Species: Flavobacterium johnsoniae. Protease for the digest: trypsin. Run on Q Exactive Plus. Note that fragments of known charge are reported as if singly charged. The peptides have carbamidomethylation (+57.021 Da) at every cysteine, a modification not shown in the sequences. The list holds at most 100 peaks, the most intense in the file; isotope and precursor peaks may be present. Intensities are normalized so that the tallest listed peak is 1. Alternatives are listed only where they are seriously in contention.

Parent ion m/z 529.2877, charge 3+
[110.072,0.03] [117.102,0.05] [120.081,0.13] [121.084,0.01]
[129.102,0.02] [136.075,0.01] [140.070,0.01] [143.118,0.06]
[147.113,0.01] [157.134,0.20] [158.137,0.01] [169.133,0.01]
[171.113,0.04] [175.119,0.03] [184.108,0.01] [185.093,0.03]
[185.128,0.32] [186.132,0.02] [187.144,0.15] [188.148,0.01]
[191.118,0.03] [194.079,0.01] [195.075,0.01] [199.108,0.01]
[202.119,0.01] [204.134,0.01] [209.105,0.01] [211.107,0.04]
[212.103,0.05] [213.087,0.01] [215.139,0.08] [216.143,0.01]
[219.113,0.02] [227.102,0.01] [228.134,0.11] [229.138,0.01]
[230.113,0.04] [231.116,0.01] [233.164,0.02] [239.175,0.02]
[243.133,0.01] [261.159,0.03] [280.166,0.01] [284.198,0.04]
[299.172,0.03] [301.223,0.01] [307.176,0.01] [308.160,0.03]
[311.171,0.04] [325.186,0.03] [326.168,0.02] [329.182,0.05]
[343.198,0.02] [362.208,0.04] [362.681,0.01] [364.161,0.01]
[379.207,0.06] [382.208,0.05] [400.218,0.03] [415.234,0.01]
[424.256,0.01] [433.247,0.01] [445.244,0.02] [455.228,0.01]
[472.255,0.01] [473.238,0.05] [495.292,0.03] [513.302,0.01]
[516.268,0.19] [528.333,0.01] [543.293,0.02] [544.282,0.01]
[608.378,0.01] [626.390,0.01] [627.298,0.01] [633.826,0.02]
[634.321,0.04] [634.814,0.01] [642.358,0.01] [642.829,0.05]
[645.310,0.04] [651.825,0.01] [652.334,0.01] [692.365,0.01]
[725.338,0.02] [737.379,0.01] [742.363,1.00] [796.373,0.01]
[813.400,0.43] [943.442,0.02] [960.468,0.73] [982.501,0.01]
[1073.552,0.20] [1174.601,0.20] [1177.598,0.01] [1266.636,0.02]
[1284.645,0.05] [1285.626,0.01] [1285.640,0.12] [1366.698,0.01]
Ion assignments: 175.119 [y1 +R] | 379.207 [y3 +GF] | 516.268 [y4 +H] | 645.310 [y5 +E] | 742.363 [y6 +P] | 813.400 [y7 +A] | 960.468 [y8 +F] | 1073.552 [y9 +I] | 1174.601 [y10 +T] | 185.128 [b2 +IA] | 284.198 [b3 +V] | 513.302 [b5 +QT] | 626.390 [b6 +I] | 627.298 [y5-18] | 725.338 [y6-17] | 362.681 [y6-18^2] | 796.373 [y7-17] | 943.442 [y8-17] | 1284.645 [y11-18] | 1285.640 [y11-17] | 642.829 [y11-18^2] | 692.365 [y12-18^2] | 495.292 [b5-18] | 608.378 [b6-18] | 157.134 [a2] | 143.118 [internal-AV-28] | 171.113 [internal-AV] | 187.144 [internal-TI-28] | 191.118 [internal-FA-28] | 199.108 [internal-PE-28] | 202.119 [internal-QT-28] | 212.103 [internal-QT-18] | 215.139 [internal-TI] | 219.113 [internal-FA] | 227.102 [internal-PE] | 228.134 [internal-VQ] | 230.113 [internal-QT] | 233.164 [internal-IF-28] | 261.159 [internal-IF] | 299.172 [internal-AVQ] | 311.171 [internal-VQT-18] | 325.186 [internal-QTI-18] | 329.182 [internal-VQT] | 343.198 [internal-QTI] | 362.208 [internal-TIF] | 364.161 [internal-PEH] | 400.218 [internal-AVQT] | 433.247 [internal-TIFA] | 110.072 [immonium H] | 120.081 [immonium F] | 121.084 [immonium F M+1] | 158.137 [a2 M+1] | 186.132 [b2 M+1] | 188.148 [internal-TI-28 M+1] | 216.143 [internal-TI M+1] | 229.138 [internal-VQ M+1] | 231.116 [internal-QT M+1]
Assignment: IAVQTIFAPEHGFR - fairly confident, 85%; else VALQTIFAPEHGFR - doubtful, 15%
The fragments do not clearly separate these candidates.
PTMs: none | Monoisotopic mass: 1584.8413 Da | Precursor mass error: +0.0 ppm | Share of listed intensity explained: 88% | From protein: Uncharacterized conserved protein YbbC, DUF1343 family (SAMN05444388_102378, A0A1M5J472) | Position in protein: 85-98 | Residues the ladder does not order: I1-A2, G12-F13